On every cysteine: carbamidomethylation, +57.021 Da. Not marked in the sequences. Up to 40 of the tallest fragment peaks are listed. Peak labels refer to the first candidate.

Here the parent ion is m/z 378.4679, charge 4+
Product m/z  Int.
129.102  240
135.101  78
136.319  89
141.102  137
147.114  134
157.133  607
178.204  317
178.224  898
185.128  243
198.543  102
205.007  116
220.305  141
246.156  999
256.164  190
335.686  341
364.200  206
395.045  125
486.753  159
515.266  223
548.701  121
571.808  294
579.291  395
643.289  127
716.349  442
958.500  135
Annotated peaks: 246.156 [y2]; 157.133 [a2]; 716.349 [y6]; 579.291 [y5]; 571.808 [y9++]; 185.128 [b2]; 515.266 [y8++]; 256.164 [b3]; 958.500 [y7]
What it could be:
  LAAILAK(gg)HFADAR [0.99]
Mods: a diglycine remnant of ubiquitin on K7
Molecular formula: C68H111N21O18
Calculated mass: 1509.8416 Da
Backbone bonds with an ion: 8 of 12
Residues the ladder does not order: L1-A2, F9-D11, A12-R13

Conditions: The sample was taken from Homo sapiens. Recorded for this sample: strain: HEK293T; material: cells; genotype: mysterin wild type overexpression; extract: K-ε-GG ubiquitin remnant peptide enrichment. Protein digestion was performed with trypsin. The fragmentation method was HCD, and the measurements were made on Orbitrap Fusion Lumos.